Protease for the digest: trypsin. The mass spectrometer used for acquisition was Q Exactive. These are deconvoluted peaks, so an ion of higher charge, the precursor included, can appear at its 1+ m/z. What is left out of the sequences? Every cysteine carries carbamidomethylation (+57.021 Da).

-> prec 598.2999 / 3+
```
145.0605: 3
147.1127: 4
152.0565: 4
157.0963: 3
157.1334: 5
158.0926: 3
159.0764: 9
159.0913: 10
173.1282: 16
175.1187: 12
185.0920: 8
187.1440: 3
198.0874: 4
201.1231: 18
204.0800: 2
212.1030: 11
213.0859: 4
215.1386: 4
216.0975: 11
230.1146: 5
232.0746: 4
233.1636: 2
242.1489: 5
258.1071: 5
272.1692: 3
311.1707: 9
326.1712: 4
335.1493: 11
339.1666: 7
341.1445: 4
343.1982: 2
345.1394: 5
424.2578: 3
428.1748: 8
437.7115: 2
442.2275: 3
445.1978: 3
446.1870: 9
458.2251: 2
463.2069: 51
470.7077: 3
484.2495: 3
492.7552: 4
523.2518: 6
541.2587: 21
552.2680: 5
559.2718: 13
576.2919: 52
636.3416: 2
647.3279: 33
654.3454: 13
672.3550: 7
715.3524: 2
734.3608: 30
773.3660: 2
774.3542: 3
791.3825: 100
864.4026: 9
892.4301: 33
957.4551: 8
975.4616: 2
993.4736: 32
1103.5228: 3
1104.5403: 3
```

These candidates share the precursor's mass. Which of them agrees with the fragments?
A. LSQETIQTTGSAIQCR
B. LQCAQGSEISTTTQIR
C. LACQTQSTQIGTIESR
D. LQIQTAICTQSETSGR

Answer: A
The matched b and y ions number 13 for A, 2 for B, 1 for C and 2 for D.

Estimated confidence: firm, 99%
Peak assignments:
* 791.3825 = y7
* 576.2919 = y4
* 463.2069 = y3
* 892.4301 = y8
* 647.3279 = y5
* 993.4736 = y9
* 734.3608 = y6
* 541.2587 = b5-18
* 201.1231 = b2
* 173.1282 = a2
* 559.2718 = b5
* 654.3454 = b6-18
* 175.1187 = y1
* 216.0975 = internal SQ
* 212.1030 = internal QT-18
* 335.1493 = y2
* 159.0764 = internal TG
* 446.1870 = internal SQET
* 311.1707 = b3-18
* 672.3550 = b6
* 258.1071 = internal QE
* 242.1489 = internal IQ
* 345.1394 = internal SQE
* 552.2680 = y10-18(2+)
* 230.1146 = internal QT
* 198.0874 = internal SQ-18
* 215.1386 = internal TI
* 187.1440 = internal TI-28
* 158.0926 = y1-17
* 774.3542 = y7-17
* 445.1978 = y3-18
* 1103.5228 = y10-18
* 145.0605 = internal GS
* 975.4616 = y9-18
* 437.7115 = y8-18(2+)
* 458.2251 = b4
* 343.1982 = internal TIQ
* 773.3660 = y7-18